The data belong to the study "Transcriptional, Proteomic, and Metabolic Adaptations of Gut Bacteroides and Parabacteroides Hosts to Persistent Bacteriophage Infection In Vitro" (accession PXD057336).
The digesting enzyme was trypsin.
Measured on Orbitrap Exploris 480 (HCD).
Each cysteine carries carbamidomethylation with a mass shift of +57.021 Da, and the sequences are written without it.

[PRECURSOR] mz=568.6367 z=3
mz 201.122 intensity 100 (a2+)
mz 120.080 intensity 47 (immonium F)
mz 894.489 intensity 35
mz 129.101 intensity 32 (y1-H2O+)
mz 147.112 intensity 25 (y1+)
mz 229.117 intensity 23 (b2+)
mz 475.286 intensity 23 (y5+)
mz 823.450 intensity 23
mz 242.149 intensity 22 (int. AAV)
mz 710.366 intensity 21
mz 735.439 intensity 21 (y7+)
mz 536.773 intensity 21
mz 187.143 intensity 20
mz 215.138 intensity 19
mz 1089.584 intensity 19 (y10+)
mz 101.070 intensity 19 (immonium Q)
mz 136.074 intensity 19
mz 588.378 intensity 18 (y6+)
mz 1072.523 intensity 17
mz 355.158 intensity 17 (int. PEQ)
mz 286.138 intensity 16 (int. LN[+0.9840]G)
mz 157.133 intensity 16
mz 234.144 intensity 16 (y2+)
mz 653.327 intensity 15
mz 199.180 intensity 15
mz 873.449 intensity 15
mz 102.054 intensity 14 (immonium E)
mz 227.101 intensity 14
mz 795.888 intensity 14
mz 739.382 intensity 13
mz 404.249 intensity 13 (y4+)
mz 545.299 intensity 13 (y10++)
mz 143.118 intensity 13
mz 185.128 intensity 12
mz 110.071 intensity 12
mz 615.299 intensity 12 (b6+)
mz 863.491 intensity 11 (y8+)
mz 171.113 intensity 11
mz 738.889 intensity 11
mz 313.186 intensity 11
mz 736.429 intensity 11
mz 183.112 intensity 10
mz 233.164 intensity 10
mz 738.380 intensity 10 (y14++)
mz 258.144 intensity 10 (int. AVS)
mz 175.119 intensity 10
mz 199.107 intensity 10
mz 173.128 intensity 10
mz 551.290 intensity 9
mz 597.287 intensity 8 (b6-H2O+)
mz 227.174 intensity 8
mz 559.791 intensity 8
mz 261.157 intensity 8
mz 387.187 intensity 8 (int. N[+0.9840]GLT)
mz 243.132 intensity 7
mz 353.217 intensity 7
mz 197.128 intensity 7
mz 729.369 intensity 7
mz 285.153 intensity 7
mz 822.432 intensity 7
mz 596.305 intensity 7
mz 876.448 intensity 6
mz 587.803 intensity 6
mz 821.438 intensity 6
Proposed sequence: DLN[+0.9840]GLTPEQFLAAVSK - 0.75; DLNGLTPEQFLAAVSK as its M+1 isotope - 0.15
Deamidation and a 13C precursor both add about 1 Da.